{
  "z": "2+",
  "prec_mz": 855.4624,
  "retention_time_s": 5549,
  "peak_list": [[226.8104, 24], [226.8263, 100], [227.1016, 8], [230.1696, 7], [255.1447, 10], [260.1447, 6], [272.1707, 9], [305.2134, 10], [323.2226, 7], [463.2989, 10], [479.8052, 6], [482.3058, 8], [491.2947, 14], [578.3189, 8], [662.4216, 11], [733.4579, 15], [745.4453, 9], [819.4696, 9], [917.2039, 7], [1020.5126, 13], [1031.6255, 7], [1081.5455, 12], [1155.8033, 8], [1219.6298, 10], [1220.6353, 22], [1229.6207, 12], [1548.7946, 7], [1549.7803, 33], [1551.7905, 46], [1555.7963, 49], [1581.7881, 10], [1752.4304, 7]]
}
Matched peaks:
y2-NH3 255.14
y2 272.17
whole tag 305.21
a1 463.30
y4 482.31
b1 491.29
b2 578.32
b5 819.47
b7 1081.55
y11 1219.63
Ranked matches: {"(tmtpro)-WSLGAMMFPLPR": 0.99}
PTMs: a TMTpro tag on the N-terminus
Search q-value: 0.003
Species: Bdellovibrio bacteriovorus
Neutral mass: 1708.910 Da

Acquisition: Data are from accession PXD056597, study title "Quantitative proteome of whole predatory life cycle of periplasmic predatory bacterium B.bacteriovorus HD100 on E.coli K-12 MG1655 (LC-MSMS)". Origin (species): Bdellovibrio bacteriovorus HD100. Experimental condition: strain: HD100 and K-12 MG1655; material: cell pellet; genotype: wild type; medium: Ca/HEPES buffer. Protease used: trypsin. Instrument: Orbitrap Fusion Lumos.